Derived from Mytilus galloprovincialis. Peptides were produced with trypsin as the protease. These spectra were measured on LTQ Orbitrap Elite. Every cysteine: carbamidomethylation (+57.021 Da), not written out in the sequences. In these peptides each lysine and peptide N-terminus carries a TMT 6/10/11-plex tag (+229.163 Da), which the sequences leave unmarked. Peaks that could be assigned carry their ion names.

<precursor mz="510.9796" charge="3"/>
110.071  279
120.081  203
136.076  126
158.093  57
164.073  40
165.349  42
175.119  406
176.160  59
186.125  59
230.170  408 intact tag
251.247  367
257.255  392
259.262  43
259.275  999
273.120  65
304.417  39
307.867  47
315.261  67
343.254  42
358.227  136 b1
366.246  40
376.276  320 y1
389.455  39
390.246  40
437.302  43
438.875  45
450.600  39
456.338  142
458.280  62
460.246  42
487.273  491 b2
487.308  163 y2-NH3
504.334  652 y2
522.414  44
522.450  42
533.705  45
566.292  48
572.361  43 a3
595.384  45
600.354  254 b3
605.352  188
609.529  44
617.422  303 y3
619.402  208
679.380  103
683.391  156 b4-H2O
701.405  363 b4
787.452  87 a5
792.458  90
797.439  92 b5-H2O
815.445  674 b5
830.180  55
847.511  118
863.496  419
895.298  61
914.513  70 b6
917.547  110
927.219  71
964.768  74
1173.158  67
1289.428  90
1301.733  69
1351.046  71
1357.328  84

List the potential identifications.
QELTNVLQK
Assignment confidence: 99%
Next best: none in contention

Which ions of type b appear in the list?
b1, b2, b3, b4, b5 and b6.

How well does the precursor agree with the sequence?
m/z calculated: 510.9800. Resulting error: -0.9 ppm.

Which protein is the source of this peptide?
Tryptophan--tRNA ligase, cytoplasmic (MGAL_10B021588, A0A8B6CDT5), residues 373 to 381.

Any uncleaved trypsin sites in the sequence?
No.